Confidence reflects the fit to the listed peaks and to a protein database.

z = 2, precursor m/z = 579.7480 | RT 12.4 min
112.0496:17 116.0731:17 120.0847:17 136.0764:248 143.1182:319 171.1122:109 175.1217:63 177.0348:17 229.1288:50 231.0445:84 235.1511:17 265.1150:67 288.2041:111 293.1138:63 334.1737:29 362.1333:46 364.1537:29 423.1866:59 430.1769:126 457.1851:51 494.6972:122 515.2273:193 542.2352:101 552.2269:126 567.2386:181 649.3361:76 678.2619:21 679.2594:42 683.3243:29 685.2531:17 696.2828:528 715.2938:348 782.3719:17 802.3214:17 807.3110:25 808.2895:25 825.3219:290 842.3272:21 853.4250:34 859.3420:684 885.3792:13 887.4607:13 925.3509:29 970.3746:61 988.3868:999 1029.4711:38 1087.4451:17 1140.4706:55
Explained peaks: 175.1217 is y(1); 288.2041 is y(2); 696.2828 is y(3); 825.3219 is y(4); 988.3868 is y(5); 494.6972 is y(5)^2+; 1087.4451 is y(6); 171.1122 is b(2); 334.1737 is b(3); 679.2594 is y(3)-NH3; 807.3110 is y(4)-H2O; 808.2895 is y(4)-NH3; 970.3746 is y(5)-H2O; 143.1182 is a(2); 293.1138 is YE internal; 136.0764 is Imm-Y
Sequences that fit:
  AVYEC[+305.0682]LR	fairly high, 90%
Modifications: glutathionylation on C5
Chemical formula: C47H75N13O17S2
Monoisotopic mass: 1157.4845 Da
Mass error: -2.7 ppm
Share of listed intensity explained: 54%
Bond coverage: 6 of 6
Precursor neutral mass: 1157.481 Da
Order taken from the database: none

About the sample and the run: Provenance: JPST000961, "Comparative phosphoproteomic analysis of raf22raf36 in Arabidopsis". Species of origin: Arabidopsis thaliana. Proteins were proteolysed with trypsin. These spectra were measured on TripleTOF 5600.